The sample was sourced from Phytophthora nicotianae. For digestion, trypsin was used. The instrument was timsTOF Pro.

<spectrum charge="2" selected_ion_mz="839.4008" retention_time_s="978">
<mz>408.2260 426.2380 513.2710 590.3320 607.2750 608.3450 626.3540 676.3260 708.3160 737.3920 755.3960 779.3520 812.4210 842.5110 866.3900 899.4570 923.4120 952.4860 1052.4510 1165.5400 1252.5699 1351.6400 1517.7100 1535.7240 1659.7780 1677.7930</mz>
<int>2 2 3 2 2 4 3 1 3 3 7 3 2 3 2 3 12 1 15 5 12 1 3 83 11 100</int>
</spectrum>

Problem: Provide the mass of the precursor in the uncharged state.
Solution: Subtract 1.00728 from the m/z and multiply the result by 2: 1676.787 Da.

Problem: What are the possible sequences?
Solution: AAPSVSIEGSATDSTER (99%)

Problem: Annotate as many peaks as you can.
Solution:
mz,ion
408.2260,b5-H2O
426.2380,b5
513.2710,b6
607.2750,y5
608.3450,b7-H2O
626.3540,b7
676.3260,y13 2+
708.3160,y6
737.3920,b8-H2O
755.3960,b8
779.3520,y7
812.4210,b9
866.3900,y8
899.4570,b10
923.4120,y9
952.4860,b11-H2O
1052.4510,y10
1165.5400,y11
1252.5699,y12
1351.6400,y13
1517.7100,y15-H2O
1535.7240,y15
1677.7930,parent